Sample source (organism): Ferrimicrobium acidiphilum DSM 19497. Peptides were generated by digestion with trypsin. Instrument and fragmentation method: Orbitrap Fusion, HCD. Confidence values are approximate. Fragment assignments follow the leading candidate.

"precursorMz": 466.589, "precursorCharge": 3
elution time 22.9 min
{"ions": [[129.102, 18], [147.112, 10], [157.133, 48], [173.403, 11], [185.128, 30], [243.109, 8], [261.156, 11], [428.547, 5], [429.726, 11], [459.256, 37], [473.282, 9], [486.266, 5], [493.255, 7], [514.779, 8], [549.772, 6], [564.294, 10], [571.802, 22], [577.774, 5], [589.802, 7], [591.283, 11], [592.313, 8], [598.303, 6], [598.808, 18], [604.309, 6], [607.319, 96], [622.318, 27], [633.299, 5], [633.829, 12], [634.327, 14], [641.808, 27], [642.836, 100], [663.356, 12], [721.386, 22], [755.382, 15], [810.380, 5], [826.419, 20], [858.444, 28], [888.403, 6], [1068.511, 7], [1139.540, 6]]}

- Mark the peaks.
  642.84 [y12++] | 607.32 [y11++] | 157.13 [a2+] | 459.26 [y4+] | 185.13 [b2+] | 858.44 [y7+] | 622.32 [y5+] | 721.39 [y6+] | 571.80 [y10++] | 129.10 [y1-H2O+] | 598.81 [y11-NH3++] | 634.33 [y12-NH3++] | 633.83 [y12-H2O++] | 261.16 [y2+] | 429.73 [y7++] | 147.11 [y1+] | 514.78 [y9++] | 243.11 [internal-ANG] | 604.31 [y5-H2O+] | 486.27 [y8++]

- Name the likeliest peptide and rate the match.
  * LAANGLHVYPTNK | 0.99

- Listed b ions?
  b2.

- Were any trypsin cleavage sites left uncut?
  No site was missed.

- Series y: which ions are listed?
  y1, y2, y4, y5, y6, y7, y8, y9, y10, y11 and y12.